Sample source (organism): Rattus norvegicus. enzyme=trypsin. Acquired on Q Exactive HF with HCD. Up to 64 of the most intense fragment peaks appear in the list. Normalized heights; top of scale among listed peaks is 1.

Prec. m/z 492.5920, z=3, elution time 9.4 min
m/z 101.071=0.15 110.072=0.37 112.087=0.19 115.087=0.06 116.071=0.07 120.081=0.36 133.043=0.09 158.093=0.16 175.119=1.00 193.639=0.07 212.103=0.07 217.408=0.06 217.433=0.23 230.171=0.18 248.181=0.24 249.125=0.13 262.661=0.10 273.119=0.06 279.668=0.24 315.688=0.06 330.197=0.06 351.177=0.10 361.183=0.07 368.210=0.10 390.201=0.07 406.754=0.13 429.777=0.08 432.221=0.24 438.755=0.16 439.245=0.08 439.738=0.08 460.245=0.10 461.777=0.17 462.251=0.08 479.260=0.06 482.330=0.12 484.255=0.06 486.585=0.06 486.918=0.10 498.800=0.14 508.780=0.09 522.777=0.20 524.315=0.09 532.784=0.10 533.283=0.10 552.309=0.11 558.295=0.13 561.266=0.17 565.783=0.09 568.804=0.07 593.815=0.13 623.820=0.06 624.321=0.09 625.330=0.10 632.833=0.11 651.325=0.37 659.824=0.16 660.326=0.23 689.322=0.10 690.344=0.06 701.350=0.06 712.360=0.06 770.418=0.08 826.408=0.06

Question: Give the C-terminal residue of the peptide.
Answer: Arginine, written R.

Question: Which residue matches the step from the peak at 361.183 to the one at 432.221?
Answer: Difference 71.038, in line with alanine (A) (residue mass 71.037).

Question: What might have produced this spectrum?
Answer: (+229.16)-RLC(+57.02)QQEAADR (prob. 99%)

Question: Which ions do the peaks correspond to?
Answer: 101.07 [Imm-Q] | 112.09 [Imm-R-NH3] | 133.04 [Imm-C(cam)] | 158.09 [y1-NH3] | 175.12 [y1] | 193.64 [b1++] | 230.17 [intact tag] | 273.12 [y2-NH3] | 330.20 [b3++] | 361.18 [y3] | 432.22 [y4] | 482.33 [b2-NH3] | 486.59 [prec-H2O+++] | 486.92 [prec-NH3+++] | 522.78 [b6++] | 558.30 [b7++] | 561.27 [y5] | 593.82 [b8++] | 651.33 [b9++] | 689.32 [y6] | 770.42 [b4-NH3]

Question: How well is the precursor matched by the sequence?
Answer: Error in ppm: +1.9 (calculated m/z 492.5911).

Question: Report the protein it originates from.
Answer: Hook microtubule-tethering protein 2 (Hook2, A0ABK0LU36), residues 506 to 515.